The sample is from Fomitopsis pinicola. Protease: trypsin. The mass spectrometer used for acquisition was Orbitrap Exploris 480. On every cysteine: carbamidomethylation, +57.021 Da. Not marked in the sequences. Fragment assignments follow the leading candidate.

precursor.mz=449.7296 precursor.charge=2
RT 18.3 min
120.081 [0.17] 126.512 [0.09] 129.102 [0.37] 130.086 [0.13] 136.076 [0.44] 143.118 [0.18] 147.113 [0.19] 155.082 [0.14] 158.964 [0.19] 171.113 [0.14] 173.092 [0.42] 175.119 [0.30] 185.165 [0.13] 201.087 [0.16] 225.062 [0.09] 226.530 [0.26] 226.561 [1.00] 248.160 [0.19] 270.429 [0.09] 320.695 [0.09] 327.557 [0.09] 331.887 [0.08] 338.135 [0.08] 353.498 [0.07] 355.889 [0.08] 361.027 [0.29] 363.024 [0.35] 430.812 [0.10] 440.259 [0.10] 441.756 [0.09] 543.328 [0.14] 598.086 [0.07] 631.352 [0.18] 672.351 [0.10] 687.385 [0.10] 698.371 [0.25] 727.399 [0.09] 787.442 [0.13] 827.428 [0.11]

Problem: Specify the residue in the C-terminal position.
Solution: It is lysine (K).

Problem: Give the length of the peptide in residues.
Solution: Its length is 8 residues.

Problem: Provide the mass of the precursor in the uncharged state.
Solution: (m/z − 1.00728) × 2 = 897.445 Da.

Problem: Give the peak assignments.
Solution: 147.113 [y1], 248.160 [y2], 698.371 [y6], 201.087 [b2], 129.102 [y1-18], 130.086 [y1-17], 173.092 [a2], 338.135 [int. SSY], 136.076 [immonium Y]

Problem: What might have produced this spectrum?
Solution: {"AESSYLTK": 0.95}

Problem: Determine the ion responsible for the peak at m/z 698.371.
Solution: Ion: y6. m/z: 698.371. Corresponds to the last 6 residues (SSYLTK), charge 1+.